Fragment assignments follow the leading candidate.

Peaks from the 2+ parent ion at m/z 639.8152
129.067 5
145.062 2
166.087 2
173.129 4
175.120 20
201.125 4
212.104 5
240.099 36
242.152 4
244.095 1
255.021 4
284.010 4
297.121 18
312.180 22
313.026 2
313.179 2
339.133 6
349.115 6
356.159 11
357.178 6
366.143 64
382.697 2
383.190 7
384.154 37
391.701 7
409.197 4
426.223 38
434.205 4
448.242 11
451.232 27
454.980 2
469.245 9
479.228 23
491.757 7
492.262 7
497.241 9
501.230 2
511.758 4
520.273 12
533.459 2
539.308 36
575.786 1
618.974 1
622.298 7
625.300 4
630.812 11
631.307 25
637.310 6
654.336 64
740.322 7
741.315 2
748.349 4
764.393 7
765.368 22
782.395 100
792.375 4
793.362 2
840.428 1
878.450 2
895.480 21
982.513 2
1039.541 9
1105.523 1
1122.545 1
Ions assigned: 175.120 [y1]; 312.180 [y2]; 426.223 [y3]; 539.308 [y4]; 654.336 [y5]; 782.395 [y6]; 391.701 [y6^2+]; 895.480 [y7]; 448.242 [y7^2+]; 982.513 [y8]; 491.757 [y8^2+]; 1039.541 [y9]; 520.273 [y9^2+]; 240.099 [b2]; 297.121 [b3]; 384.154 [b4]; 497.241 [b5]; 625.300 [b6]; 740.322 [b7]; 409.197 [y3-NH3]; 637.310 [y5-NH3]; 765.368 [y6-NH3]; 382.697 [y6-H2O^2+]; 383.190 [y6-NH3^2+]; 878.450 [y7-NH3]; 511.758 [y9-NH3^2+]; 575.786 [y10-NH3^2+]; 366.143 [b4-H2O]; 479.228 [b5-H2O]; 212.104 [a2]; 356.159 [a4]; 469.245 [a5]; 630.812 [precursor-H2O^2+]; 631.307 [precursor-NH3^2+]; 145.062 [int(GS)]; 173.129 [int(SI-CO)]; 201.125 [int(SI)]; 242.152 [int(IQ)]; 244.095 [int(QD)]; 357.178 [int(IQD)]; 492.262 [y8^2+ M+1]
Call: [Gln->pyro-Glu]-QQGSIQDINHR
Assignment confidence: 0.99
Mods: cyclisation to pyroglutamate on the N-terminus | Chemical formula: C52H83N19O19 | Precursor mass error: +3.6 ppm | Explained intensity: 87% | Bonds covered: 9 of 10 | Precursor neutral mass: 1277.616 Da | Order not fixed by the main ion series: Q1-Q2

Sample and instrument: Origin (species): Homo sapiens. Precursors were fragmented using HCD.